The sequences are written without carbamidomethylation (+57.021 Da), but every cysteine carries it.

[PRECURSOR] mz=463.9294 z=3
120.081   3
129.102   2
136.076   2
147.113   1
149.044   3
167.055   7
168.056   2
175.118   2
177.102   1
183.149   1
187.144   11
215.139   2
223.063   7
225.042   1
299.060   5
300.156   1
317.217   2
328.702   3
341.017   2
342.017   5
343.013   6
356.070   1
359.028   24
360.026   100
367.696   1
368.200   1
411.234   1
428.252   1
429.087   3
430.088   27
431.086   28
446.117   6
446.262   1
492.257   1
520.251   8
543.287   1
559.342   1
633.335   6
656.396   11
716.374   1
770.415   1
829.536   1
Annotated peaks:
y1	147.113
y3	317.217
y4	446.262
y5	559.342
y6	656.396
y6(2+)	328.702
b4	520.251
b5	633.335
b6(2+)	367.696
y1-18	129.102
y4-18	428.252
b6-18	716.374
a4	492.257
imm(Y)	136.076
Interpretation: ARYEITPLEGLK
Chance of being right: 0.90
Chemical formula: C63H104N16O19
Bond coverage: 7 of 11
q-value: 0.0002
Observed mass: 1388.766 Da
Order taken from the database: A1-E4, G10-L11

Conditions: The sample was sourced from Flavobacterium johnsoniae. Experimental condition: strain: CJ1827 (streptomycin-resistant derivative of ATCC 17061); material: cell lysate; medium: Casitone Yeast Extract (CYE); extract: anti-GFP co-immunoprecipitation after DSSO cross-linking. Proteins were cut into peptides with trypsin. The spectra were recorded on Q Exactive Plus. Peaks come from MaxQuant's processed lists, in which most multiply charged fragments are given as 1+.